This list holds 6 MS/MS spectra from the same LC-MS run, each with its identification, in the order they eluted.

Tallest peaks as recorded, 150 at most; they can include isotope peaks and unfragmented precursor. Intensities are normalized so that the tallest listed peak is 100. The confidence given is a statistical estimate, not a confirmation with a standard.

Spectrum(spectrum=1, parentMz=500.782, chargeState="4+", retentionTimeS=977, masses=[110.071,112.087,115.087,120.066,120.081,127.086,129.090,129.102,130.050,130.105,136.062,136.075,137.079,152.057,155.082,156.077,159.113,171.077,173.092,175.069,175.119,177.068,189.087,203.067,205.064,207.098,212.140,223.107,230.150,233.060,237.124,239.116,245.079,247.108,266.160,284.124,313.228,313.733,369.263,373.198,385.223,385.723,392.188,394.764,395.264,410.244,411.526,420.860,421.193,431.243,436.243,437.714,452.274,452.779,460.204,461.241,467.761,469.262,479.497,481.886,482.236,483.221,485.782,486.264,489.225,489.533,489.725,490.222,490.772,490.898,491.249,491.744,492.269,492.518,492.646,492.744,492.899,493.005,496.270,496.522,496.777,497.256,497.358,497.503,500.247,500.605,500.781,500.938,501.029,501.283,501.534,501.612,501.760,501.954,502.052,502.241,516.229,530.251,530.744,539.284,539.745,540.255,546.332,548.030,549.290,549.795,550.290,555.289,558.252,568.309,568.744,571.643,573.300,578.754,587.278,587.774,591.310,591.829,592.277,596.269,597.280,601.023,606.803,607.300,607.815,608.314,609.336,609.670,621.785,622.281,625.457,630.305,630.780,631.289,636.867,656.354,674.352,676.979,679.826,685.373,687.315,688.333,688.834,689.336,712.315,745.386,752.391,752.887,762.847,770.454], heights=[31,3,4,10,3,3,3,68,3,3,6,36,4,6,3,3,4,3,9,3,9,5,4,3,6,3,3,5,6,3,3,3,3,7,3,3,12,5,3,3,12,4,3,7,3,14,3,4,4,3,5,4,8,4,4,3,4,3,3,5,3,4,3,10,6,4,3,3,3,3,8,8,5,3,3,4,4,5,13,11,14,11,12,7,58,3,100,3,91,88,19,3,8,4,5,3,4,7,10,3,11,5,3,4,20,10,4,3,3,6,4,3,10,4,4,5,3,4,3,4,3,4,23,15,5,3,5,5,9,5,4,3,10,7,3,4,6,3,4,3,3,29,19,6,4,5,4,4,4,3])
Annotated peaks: imm(R-NH3) (112.087), b2-NH3++ (120.081), imm(Y) (136.075), imm(Y) M+1 (137.079), y1 (175.119), b5++ (313.228), b5++ M+1 (313.733), b3 (369.263), b6++ (394.764), b6++ M+1 (395.264), y7++ (410.244), b7++ (452.274), b7++ M+1 (452.779), y8++ (467.761), p-H2O++++ (496.270), p-NH3++++ (496.522), b4 (497.358), p++++ (500.781), p++++ M+1 (501.029), p++++ M+2 (501.283), p++++ M+3 (501.534), y9++ (549.290), y9++ M+1 (549.795), b9++ (591.310), y10++ (606.803), y10++ M+1 (607.300), b15+++ (609.336), b15+++ M+1 (609.670), b5 (625.457), y11-NH3++ (679.826), y11++ (688.333), y11++ M+1 (688.834), y11++ M+2 (689.336), y12++ (752.391), y12++ M+1 (752.887)
Likeliest peptide: RVLKKYDYDSSSVRKR
Conf.: 0.99
Elemental formula: C87H146N28O26
Source protein: Protein Niban 2 (NIBAN2, Q96TA1)
Taxon: Homo sapiens

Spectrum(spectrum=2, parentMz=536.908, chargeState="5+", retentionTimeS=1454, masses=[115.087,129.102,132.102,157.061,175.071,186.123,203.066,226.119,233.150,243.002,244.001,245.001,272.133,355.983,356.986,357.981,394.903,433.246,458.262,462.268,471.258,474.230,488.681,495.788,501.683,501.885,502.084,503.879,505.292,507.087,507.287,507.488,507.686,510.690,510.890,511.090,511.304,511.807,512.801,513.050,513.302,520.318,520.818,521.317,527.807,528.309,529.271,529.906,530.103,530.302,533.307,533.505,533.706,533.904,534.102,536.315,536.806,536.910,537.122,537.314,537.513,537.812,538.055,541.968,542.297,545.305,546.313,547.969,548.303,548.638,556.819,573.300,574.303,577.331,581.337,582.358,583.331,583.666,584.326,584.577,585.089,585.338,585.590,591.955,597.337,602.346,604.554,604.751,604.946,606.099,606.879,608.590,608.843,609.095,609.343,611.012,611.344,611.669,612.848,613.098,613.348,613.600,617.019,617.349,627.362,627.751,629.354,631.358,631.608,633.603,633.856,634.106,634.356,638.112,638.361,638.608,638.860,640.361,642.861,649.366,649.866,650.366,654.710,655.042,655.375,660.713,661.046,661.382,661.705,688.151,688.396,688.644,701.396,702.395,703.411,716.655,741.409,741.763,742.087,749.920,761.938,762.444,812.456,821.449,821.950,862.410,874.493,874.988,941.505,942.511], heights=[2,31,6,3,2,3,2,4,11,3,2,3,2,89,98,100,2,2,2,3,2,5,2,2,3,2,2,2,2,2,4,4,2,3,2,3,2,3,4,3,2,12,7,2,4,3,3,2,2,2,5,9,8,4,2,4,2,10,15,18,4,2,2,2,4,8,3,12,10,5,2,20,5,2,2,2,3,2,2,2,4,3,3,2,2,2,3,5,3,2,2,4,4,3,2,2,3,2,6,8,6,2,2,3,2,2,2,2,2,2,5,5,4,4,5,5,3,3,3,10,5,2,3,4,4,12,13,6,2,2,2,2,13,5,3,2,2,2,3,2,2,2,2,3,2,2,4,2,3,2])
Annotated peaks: y1 (132.102), int PGA (226.119), y2 (233.150), b2 (272.133), b11+++ (394.903), b12+++ (433.246), y4 (458.262), b4 (474.230), y9-NH3++ (511.807), y9++ (520.318), y9++ M+1 (520.818), y9++ M+2 (521.317), b10++ (527.807), b10++ M+1 (528.309), p-H2O^5 (533.307), p-NH3^5 (533.505), p-NH3^5 M+1 (533.706), p-NH3^5 M+2 (533.904), p-NH3^5 M+3 (534.102), p^5 (536.910), a5 (545.305), a5 M+1 (546.313), b15+++ (547.969), b15+++ M+1 (548.303), b15+++ M+2 (548.638), b5 (573.300), b5 M+1 (574.303), int PGAKKD (597.337), b12-H2O++ (640.361), b12++ (649.366), b12++ M+1 (649.866), b12++ M+2 (650.366), y18+++ (660.713), y18+++ M+1 (661.046), y18+++ M+2 (661.382), b6 (701.396), b6 M+1 (702.395), y19+++ (703.411), y13-NH3++ (741.409), b20+++ (741.763), y13++ (749.920), b15++ (821.449), b15++ M+1 (821.950)
Likeliest peptide: RDTTVKPGAKKDTKDSRPKLPQTL
Conf.: 0.90
Elemental formula: C115H202N36O37
Source protein: Anterior gradient protein 2 homolog (AGR2, O95994)
Taxon: Homo sapiens

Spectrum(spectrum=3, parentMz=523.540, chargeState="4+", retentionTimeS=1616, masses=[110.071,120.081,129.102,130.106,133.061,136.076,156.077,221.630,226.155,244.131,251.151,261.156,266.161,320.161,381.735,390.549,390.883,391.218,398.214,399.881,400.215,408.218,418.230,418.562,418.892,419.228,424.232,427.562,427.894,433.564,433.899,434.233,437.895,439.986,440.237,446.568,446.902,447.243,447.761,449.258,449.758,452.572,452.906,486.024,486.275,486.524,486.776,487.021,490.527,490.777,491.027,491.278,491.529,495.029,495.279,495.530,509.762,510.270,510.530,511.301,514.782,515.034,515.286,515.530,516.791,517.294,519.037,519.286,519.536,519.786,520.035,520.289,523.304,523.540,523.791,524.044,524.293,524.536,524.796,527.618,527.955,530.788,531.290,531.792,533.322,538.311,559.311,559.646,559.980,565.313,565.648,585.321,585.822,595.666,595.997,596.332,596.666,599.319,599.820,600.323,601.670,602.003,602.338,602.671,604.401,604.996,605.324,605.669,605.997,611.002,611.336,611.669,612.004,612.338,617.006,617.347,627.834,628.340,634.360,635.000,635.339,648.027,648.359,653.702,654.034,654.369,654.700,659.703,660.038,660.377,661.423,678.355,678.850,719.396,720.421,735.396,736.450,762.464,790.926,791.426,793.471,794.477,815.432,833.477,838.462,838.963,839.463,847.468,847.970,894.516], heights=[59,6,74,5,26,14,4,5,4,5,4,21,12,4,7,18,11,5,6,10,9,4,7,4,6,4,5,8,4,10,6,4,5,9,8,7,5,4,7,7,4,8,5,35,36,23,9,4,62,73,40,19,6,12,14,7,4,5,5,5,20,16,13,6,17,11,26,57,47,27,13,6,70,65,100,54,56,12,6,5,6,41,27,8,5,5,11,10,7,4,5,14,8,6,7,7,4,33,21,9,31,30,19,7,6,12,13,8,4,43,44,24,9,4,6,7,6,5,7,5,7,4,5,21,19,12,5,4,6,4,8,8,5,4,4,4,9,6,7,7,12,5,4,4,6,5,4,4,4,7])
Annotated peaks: imm(H) (110.071), y1 (133.061), imm(Y) (136.076), b3++ (221.630), y2-NH3 (244.131), y2 (261.156), y3 (398.214), b9+++ (399.881), b9+++ M+1 (400.215), b10+++ (433.564), b10+++ M+1 (433.899), b10+++ M+2 (434.233), y8++ (447.761), b7++ (449.258), b7++ M+1 (449.758), b11+++ (452.572), b11+++ M+1 (452.906), y4 (511.301), p-H2O++++ (519.037), p-NH3++++ (519.286), p-NH3++++ M+1 (519.536), p-NH3++++ M+2 (519.786), p-NH3++++ M+3 (520.035), p++++ (523.540), p++++ M+1 (523.791), p++++ M+2 (524.044), p++++ M+3 (524.293), b13+++ (527.618), b13+++ M+1 (527.955), b8++ (530.788), b8++ M+1 (531.290), b8++ M+2 (531.792), b4-NH3 (538.311), b14+++ (565.313), b14+++ M+1 (565.648), b9++ (599.319), b9++ M+1 (599.820), b9++ M+2 (600.323), b15+++ (611.002), b15+++ M+1 (611.336), b15+++ M+2 (611.669), b15+++ M+3 (612.004), b16+++ (653.702), b16+++ M+1 (654.034), b16+++ M+2 (654.369), b16+++ M+3 (654.700), b11++ (678.355), y6 (736.450), b13++ (790.926), b13++ M+1 (791.426), y7 (793.471), y7 M+1 (794.477), b14-H2O++ (838.462), b14-H2O++ M+1 (838.963), b14-H2O++ M+2 (839.463), b14++ (847.468), b14++ M+1 (847.970), y8 (894.516)
Likeliest peptide: RERIVGWYHTGPKLHKN
Conf.: 0.99
Elemental formula: C95H147N31O23
Source protein: 26S proteasome non-ATPase regulatory subunit 7 (PSMD7, P51665)
Taxon: Homo sapiens

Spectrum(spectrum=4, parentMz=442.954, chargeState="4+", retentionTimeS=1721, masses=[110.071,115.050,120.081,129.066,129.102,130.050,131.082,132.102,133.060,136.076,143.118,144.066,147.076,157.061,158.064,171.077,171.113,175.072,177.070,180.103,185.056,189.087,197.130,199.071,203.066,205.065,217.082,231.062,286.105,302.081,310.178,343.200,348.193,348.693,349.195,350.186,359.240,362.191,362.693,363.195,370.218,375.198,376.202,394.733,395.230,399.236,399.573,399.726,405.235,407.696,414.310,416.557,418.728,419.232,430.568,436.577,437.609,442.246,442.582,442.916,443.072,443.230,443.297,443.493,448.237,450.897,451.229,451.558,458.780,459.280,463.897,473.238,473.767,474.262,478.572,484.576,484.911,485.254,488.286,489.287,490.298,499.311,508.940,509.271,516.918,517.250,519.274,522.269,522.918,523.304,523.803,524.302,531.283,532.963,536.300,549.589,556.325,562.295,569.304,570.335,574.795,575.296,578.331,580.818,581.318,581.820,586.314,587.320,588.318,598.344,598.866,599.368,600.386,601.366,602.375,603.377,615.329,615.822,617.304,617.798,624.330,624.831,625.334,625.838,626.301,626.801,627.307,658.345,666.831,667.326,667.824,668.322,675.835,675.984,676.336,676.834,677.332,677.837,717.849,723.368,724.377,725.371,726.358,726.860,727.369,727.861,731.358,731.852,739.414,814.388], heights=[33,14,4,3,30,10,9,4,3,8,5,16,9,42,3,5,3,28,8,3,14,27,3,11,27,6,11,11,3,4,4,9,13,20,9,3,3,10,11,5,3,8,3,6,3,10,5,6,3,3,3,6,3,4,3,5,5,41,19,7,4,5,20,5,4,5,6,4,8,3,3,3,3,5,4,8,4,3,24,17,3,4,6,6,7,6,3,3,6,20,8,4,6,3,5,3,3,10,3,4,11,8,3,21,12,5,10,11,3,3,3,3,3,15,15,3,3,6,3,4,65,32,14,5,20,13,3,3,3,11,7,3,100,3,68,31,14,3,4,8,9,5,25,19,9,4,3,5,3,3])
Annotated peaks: a2 (175.072), b2-H2O (185.056), b2 (203.066), y6++ (394.733), y10+++ (416.557), y11+++ (450.897), y11+++ M+1 (451.229), y7++ (458.780), y7++ M+1 (459.280), y12+++ (484.576), y12+++ M+1 (484.911), y4 (519.274), y13+++ (522.918), y8++ (523.304), y8++ M+1 (523.803), y8++ M+2 (524.302), y9++ (580.818), y9++ M+1 (581.318), y9++ M+2 (581.820), y10-H2O++ (615.329), y10-NH3++ (615.822), y10++ (624.330), y10++ M+1 (624.831), y10++ M+2 (625.334), y10++ M+3 (625.838), y5-NH3 (658.345), y11-H2O++ (666.831), y11-NH3++ (667.326), y11-NH3++ M+1 (667.824), y11-NH3++ M+2 (668.322), y11++ (675.835), y11++ M+1 (676.336), y11++ M+2 (676.834), y11++ M+3 (677.332), y12-NH3++ (717.849), y12++ (726.358), y12++ M+1 (726.860)
Likeliest peptide: SDDTCSDEKIRMNRV
Conf.: 0.99
Elemental formula: C68H117N23O28S2
Source protein: Transitional endoplasmic reticulum ATPase (VCP, P55072)
Taxon: Homo sapiens

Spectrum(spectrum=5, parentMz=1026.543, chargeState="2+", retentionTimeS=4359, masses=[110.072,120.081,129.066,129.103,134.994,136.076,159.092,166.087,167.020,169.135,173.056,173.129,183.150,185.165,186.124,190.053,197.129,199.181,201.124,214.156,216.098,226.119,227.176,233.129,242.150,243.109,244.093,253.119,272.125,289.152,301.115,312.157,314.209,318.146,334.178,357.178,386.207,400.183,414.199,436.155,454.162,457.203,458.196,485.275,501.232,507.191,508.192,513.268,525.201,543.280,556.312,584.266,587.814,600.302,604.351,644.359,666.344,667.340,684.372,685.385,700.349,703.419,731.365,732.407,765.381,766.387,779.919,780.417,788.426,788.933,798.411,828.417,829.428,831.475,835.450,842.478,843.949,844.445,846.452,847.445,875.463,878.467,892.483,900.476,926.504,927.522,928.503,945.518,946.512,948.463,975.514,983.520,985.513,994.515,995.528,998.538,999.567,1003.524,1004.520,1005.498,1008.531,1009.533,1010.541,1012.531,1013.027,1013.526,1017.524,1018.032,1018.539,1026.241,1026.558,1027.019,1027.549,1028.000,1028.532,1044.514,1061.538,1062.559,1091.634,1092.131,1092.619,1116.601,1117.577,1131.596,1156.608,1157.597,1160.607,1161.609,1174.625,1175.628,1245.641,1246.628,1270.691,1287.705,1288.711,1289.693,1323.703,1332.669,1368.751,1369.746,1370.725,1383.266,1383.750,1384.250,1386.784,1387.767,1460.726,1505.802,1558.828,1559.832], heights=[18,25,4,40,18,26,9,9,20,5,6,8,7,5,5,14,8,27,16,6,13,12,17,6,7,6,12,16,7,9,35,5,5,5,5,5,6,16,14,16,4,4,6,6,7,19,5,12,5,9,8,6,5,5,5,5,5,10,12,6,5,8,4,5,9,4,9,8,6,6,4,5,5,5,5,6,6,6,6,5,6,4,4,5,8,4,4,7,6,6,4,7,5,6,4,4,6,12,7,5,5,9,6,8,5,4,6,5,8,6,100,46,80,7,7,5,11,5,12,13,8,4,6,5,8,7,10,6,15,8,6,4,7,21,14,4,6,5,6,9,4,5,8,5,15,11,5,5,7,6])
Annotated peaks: imm(F) (120.081), y1 (166.087), a2 (199.181), b2 (227.176), int QGG (243.109), y2 (253.119), int VGD (272.125), int GDQ (301.115), b3 (314.209), int DQI (357.178), int VGDQ (400.183), int GDQI (414.199), b5 (556.312), b11++ (587.814), b12++ (644.359), b6-NH3 (667.340), b6 (684.372), b13-NH3++ (685.385), y7 (765.381), y7 M+1 (766.387), b15++ (779.919), b15++ M+1 (780.417), b8 (798.411), b16++ (843.949), b16++ M+1 (844.445), y8 (878.467), b9 (926.504), b11-H2O (1156.608), b11-NH3 (1157.597), b11 (1174.625), b11 M+1 (1175.628), b12-NH3 (1270.691), b12 (1287.705), b12 M+1 (1288.711), b13-NH3 (1369.746), b13 (1386.784), b15 (1558.828), b15 M+1 (1559.832)
Likeliest peptide: LLSQNQGGKTFIVGDQISF
Conf.: 0.99
Elemental formula: C92H146N24O29
Source protein: Glutathione S-transferase P (GSTP1, P09211)
Taxon: Homo sapiens

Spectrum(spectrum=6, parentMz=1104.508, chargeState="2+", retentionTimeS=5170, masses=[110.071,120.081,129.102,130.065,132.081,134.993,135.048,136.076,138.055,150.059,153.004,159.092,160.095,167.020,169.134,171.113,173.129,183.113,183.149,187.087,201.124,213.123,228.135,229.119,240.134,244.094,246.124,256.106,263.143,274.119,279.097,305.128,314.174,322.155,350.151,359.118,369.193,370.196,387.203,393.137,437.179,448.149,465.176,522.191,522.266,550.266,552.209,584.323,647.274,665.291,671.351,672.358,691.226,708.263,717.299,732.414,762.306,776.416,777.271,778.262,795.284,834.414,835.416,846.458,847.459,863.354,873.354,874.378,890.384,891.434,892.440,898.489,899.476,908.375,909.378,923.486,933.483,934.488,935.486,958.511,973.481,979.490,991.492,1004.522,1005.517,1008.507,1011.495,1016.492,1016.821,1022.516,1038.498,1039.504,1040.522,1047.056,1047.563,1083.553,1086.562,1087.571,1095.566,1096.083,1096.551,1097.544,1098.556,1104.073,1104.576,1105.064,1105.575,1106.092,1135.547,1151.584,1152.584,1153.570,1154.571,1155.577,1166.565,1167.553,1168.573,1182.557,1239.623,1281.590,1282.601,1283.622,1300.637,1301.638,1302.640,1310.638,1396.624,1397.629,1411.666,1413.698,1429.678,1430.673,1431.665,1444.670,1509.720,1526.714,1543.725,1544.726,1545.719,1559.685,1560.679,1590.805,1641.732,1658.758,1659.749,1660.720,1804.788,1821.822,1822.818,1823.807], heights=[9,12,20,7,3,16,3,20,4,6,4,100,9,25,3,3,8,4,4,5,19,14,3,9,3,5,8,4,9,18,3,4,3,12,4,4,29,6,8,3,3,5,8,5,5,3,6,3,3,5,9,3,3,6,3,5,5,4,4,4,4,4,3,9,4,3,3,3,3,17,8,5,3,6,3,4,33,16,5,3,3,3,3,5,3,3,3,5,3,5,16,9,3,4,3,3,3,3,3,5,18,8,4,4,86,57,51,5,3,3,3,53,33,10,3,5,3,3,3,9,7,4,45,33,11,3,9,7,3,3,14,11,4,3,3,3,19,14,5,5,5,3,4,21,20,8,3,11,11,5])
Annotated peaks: imm(F) (120.081), imm(Y) (136.076), y1 (150.059), imm(W) (159.092), imm(W) M+1 (160.095), a2 (173.129), b2-H2O (183.113), b2 (201.124), int DL (229.119), int NE (244.094), int SW-CO (246.124), int SW-H2O (256.106), y2 (263.143), int SW (274.119), int YD (279.097), int VVD (314.174), int WY-CO (322.155), int WY (350.151), int DNE (359.118), b3-H2O (369.193), b3-H2O M+1 (370.196), b3 (387.203), int SWY (437.179), int WYD (465.176), b4 (550.266), int SWYD (552.209), b5 (665.291), y6 (732.414), b6-NH3 (762.306), y7 (846.458), y7 M+1 (847.459), b7 (908.375), b7 M+1 (909.378), y8 (933.483), y8 M+1 (934.488), y8 M+2 (935.486), y9 (1096.551), y10 (1153.570), y10 M+1 (1154.571), y10 M+2 (1155.577), y11-NH3 (1283.622), y11 (1300.637), y11 M+1 (1301.638), y11 M+2 (1302.640), y12-H2O (1411.666), y12 (1429.678), y12 M+1 (1430.673), y12 M+2 (1431.665), y13 (1543.725), y13 M+1 (1544.726), y13 M+2 (1545.719), y14-NH3 (1641.732), y14 (1658.758), y14 M+1 (1659.749), y15-NH3 (1804.788), y15 (1821.822), y15 M+1 (1822.818), y15 M+2 (1823.807)
Likeliest peptide: ISWYDNEFGYSNRVVDLM
Conf.: 0.99
Elemental formula: C100H142N24O31S
Source protein: Glyceraldehyde-3-phosphate dehydrogenase (GAPDH, P04406)
Taxon: Homo sapiens

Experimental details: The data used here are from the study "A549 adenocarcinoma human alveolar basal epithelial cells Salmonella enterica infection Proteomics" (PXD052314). Organisms in this study: Escherichia coli and Homo sapiens. A549 cells infected with Salmonella enterica; MAPP proteasome-peptide isolation, proteasome pull-down and whole-cell extract; trypsin digestion for shotgun; label-free LC-MS/MS on Orbitrap Exploris 480. Enzyme field: none; sample not digested. Acquired on Orbitrap Exploris 480 with HCD.